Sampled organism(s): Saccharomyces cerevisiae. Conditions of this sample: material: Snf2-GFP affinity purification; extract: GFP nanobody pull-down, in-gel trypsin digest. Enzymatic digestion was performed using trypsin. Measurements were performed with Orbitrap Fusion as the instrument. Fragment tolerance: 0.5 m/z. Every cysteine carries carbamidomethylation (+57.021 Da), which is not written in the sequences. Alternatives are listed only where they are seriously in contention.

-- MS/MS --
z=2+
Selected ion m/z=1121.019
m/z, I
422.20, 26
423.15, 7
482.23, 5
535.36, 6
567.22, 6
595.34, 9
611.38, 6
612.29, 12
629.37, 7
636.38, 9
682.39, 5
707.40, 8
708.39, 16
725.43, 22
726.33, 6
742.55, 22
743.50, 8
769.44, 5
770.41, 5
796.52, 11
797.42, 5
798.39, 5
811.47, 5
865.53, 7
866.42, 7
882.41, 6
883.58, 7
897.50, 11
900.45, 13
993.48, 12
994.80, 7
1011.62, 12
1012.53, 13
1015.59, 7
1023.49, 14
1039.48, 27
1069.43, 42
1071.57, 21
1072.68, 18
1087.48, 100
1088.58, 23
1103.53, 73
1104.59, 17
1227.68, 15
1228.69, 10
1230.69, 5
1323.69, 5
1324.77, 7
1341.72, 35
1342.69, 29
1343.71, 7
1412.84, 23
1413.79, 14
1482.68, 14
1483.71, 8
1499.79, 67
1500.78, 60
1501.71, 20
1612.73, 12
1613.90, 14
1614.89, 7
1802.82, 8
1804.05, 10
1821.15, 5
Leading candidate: ISNANEISANTN(deam)NTCTISTSK
Certainty: likely
Could also be: ISNANEISAN(deam)TNNTCTISTSK [long shot]; ISNANEISANTNN(deam)TCTISTSK [long shot]
Source protein: SWI/SNF global transcription activator complex subunit SWP82 (SWP82, P43554) | Observed mass: 2240.023 Da
Peak assignments (top candidate):
422.20  y4
535.36  y5
636.38  y6
796.52  y7
897.50  y8
1011.62  y9
1227.68  y11
1341.72  y12
1412.84  y13
1499.79  y14
1612.73  y15
629.37  b6
742.55  b7
900.45  b9
1230.69  b12
993.48  y9-H2O
1323.69  y12-H2O
1324.77  y12-NH3
1482.68  y14-NH3
482.23  b5-H2O
611.38  b6-H2O
612.29  b6-NH3
725.43  b7-NH3
811.47  b8-H2O
882.41  b9-H2O
883.58  b9-NH3
1802.82  b17-NH3
423.15  y4 iso1
726.33  b7-NH3 iso1
743.50  b7 iso1
797.42  y7 iso1
1228.69  y11 iso1
1342.69  y12 iso1
1413.79  y13 iso1
1483.71  y14-NH3 iso1
1500.78  y14 iso1
1613.90  y15 iso1